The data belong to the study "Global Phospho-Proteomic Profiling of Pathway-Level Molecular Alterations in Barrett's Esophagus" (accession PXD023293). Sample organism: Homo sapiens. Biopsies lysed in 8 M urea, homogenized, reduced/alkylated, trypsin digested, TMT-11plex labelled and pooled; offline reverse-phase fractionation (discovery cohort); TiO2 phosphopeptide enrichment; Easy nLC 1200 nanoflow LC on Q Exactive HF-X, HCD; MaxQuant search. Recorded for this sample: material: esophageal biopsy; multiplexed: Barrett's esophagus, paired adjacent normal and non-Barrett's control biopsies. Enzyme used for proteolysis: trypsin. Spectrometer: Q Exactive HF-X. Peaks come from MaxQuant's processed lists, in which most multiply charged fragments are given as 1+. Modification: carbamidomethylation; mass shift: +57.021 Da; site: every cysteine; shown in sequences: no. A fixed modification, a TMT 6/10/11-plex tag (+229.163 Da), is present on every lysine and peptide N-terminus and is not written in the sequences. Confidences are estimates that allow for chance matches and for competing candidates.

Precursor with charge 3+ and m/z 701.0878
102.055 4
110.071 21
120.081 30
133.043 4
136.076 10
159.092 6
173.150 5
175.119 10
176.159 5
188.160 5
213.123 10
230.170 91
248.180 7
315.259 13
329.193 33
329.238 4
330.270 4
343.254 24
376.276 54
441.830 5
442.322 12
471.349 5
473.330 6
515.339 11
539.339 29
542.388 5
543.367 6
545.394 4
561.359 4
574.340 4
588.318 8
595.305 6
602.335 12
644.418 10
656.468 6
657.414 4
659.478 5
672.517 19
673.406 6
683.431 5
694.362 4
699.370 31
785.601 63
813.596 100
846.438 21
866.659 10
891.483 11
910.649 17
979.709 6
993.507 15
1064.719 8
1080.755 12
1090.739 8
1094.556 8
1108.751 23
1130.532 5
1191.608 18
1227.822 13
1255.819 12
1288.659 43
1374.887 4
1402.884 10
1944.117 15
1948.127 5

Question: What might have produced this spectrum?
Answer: LKLPPTFFCYK - 0.99

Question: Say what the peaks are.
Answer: 376.28 y1+, 539.34 y2+, 699.37 y3+, 846.44 y4+, 993.51 y5+, 1094.56 y6+, 1191.61 y7+, 1288.66 y8+, 343.25 b1+, 813.60 b3+, 910.65 b4+, 1108.75 b6+, 1255.82 b7+, 1402.88 b8+, 1090.74 b6-H2O+, 315.26 a1+, 672.52 a2+, 785.60 a3+, 1080.76 a6+, 1227.82 a7+, 1374.89 a8+, 471.35 int KL, 120.08 imm F, 133.04 imm C(cam), 136.08 imm Y, 230.17 intact tag